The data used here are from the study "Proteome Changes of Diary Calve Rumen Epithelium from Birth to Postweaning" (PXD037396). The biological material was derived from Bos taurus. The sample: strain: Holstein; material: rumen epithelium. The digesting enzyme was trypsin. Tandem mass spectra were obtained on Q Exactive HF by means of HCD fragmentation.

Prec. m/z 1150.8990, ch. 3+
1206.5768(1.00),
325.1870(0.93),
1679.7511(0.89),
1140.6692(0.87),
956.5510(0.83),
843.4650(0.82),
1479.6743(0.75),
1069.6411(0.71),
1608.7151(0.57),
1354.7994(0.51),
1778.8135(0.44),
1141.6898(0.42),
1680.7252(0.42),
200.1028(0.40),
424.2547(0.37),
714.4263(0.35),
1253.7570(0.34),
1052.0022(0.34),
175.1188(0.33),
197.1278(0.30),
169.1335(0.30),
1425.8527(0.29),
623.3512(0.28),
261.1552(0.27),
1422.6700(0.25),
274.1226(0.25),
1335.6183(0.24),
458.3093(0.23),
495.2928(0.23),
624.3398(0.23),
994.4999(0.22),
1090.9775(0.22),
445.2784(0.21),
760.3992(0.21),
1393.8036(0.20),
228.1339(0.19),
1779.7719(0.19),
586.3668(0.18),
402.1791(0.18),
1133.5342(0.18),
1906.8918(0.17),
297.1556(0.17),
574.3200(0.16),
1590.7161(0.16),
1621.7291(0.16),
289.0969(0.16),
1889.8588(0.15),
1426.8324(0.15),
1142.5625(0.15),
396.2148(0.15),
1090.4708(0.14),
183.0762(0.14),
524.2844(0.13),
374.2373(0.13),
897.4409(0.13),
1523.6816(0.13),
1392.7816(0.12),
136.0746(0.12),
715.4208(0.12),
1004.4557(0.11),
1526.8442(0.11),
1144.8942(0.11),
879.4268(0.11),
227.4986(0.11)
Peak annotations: 175.1188 [y1 +R], 458.3093 [y4 +GLI], 586.3668 [y5 +Q], 714.4263 [y6 +Q], 843.4650 [y7 +E], 956.5510 [y8 +L], 1069.6411 [y9 +L], 1140.6692 [y10 +A], 1253.7570 [y11 +L], 1354.7994 [y12 +T], 1425.8527 [y13 +A], 274.1226 [b2 +LC[+57.0215]], 402.1791 [b3 +Q], 1090.4708 [b20-H2O++], 1090.9775 [b20-NH3++], 1144.8942 [parent-H2O+++]
Best hit: LC[+57.0215]QPEGIHIC[+57.0215]DGTEAENTATLALLEQQGLIR
Estimated probability: 90%
Modified residues: carbamidomethylation on C2 and carbamidomethylation on C10; Formula: C145H240N42O51S2; Explained intensity: 33%; From protein: Phosphoenolpyruvate carboxykinase [GTP], mitochondrial (PCK2, F1MDS3); Protein's organism: Bos taurus; Stretches of unproven order: L1-C2, P4-T18, G28-I30
Likely interfering peptide: AQPVQVAEGSEPDSFWEALGGK (2+), giving 200.1028 [b2], 261.1552 [y3], 297.1556 [b3], 374.2373 [y4], 445.2784 [y5], 524.2844 [b5], 574.3200 [y6], 623.3512 [b6], 760.3992 [y7], 994.4999 [y9], 1206.5768 [y11], 1335.6183 [y12], 1479.6743 [y14], 1608.7151 [y15], 1679.7511 [y16], 1778.8135 [y17], 1906.8918 [y18]